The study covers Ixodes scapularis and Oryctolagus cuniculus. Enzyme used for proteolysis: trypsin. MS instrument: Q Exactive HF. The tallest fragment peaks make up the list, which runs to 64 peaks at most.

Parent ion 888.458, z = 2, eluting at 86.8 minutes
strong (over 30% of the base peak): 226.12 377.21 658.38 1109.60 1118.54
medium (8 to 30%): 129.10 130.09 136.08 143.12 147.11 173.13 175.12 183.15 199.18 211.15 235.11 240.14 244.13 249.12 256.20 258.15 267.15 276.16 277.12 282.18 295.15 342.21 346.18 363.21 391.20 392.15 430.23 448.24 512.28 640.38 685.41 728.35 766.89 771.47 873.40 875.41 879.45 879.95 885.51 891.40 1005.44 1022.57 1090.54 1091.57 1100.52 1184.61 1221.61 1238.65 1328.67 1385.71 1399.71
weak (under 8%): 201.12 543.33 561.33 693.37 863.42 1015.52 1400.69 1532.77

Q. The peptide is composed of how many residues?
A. The peptide is 16 residues long.

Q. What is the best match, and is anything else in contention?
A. GSVFFESHNLPLATEK (99%)

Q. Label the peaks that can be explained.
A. y(1) at 147.11, y(2) at 276.16, y(3) at 377.21, y(4) at 448.24, y(5) at 561.33, y(6) at 658.38, y(7) at 771.47, y(8) at 885.51, y(9) at 1022.57, y(10) at 1109.60, y(11) at 1238.65, y(12) at 1385.71, y(12)(2+) at 693.37, y(13) at 1532.77, y(13)(2+) at 766.89, b(3) at 244.13, b(4) at 391.20, b(8) at 891.40, b(9) at 1005.44, b(10) at 1118.54, b(12) at 1328.67, b(13) at 1399.71, y(1)-18 at 129.10, y(1)-17 at 130.09, y(2)-18 at 258.15, y(4)-18 at 430.23, y(6)-18 at 640.38, y(11)-17 at 1221.61, b(3)-18 at 226.12, b(8)-18 at 873.40, b(10)-18 at 1100.52, a(4) at 363.21, a(8) at 863.42, a(10) at 1090.54, precursor-18(2+) at 879.45, precursor-17(2+) at 879.95, int. LP-28 at 183.15, int. LP at 211.15, int. FE-28 at 249.12, int. FF-28 at 267.15, int. FE at 277.12, int. PLA at 282.18, int. FF at 295.15, int. PLATE at 512.28

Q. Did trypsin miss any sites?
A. Count: 0.

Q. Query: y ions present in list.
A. y1, y2, y3, y4, y5, y6, y7, y8, y9, y10, y11, y12 and y13.